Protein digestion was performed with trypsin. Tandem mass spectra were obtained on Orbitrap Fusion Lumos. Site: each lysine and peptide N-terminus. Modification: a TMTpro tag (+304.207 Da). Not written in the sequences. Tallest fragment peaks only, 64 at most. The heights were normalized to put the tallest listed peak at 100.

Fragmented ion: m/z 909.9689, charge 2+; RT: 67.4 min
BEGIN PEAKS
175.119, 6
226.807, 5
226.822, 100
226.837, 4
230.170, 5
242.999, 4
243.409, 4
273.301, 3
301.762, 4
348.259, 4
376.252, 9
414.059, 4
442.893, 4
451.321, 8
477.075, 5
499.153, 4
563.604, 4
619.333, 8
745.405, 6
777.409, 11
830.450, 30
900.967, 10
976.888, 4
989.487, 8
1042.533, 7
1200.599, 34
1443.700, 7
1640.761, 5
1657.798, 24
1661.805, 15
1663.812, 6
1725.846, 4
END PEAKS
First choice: AQDGTPDWNIIER
Confidence: 45%
Not ruled out: AQDGTPDWNLIER - 45%
Mass alone cannot separate the I and L versions.
Observed mass: 1817.923 Da
Matched peaks (top candidate):
ion	m/z
y10	1200.599
y6	830.450
b5	777.409
precursor-H2O^2	900.967
b1	376.252
b3	619.333
b7	989.487
y12	1443.700
y8	1042.533
y1	175.119
a1	348.259